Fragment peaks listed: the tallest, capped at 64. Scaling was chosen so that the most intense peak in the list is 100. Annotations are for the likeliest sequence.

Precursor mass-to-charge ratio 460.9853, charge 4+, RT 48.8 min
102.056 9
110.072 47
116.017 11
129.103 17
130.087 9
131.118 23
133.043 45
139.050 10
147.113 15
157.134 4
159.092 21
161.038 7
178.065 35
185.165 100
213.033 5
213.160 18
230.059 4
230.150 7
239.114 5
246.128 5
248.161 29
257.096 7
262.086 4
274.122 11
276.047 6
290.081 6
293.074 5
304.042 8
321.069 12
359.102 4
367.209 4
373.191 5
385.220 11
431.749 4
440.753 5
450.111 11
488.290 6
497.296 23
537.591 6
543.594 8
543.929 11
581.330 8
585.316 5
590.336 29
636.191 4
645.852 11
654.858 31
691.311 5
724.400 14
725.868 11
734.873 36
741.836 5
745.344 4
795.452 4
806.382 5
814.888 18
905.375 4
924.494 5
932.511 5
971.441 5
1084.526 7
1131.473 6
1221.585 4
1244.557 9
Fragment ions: 147.113 y1 | 248.161 y2 | 385.220 y3 | 724.400 y6 | 440.753 y7++ | 497.296 y8++ | 590.336 y9++ | 654.858 y10++ | 734.873 y11++ | 814.888 y12++ | 543.594 y12+++ | 213.160 b2 | 373.191 b3 | 129.103 y1-H2O | 130.087 y1-NH3 | 230.150 y2-H2O | 367.209 y3-H2O | 431.749 y7-H2O++ | 488.290 y8-H2O++ | 581.330 y9-H2O++ | 645.852 y10-H2O++ | 725.868 y11-H2O++ | 806.382 y12-NH3++ | 185.165 a2 | 239.114 internal HT | 246.128 internal LC[Carbamidomethyl]-CO | 262.086 internal C[Carbamidomethyl]E-CO | 274.122 internal LC[Carbamidomethyl] | 290.081 internal C[Carbamidomethyl]E | 293.074 internal C[Carbamidomethyl]C[Carbamidomethyl]-CO | 321.069 internal C[Carbamidomethyl]C[Carbamidomethyl] | 450.111 internal C[Carbamidomethyl]C[Carbamidomethyl]E | 585.316 internal EWLR | 636.191 internal C[Carbamidomethyl]C[Carbamidomethyl]EW | 102.056 imm E | 110.072 imm H | 133.043 imm C(cam) | 159.092 imm W | 543.929 y12+++ isotope
Peptide call: VLC[Carbamidomethyl]C[Carbamidomethyl]EWLRPEIHTK (50%); or VLC[Carbamidomethyl]C[Carbamidomethyl]EWLRPELHTK (50%)

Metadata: The sample comes from Homo sapiens. The sample: strain: U2OS; material: cells; method: Q Exactive HF. Proteolysis: trypsin. Fragmentation = HCD.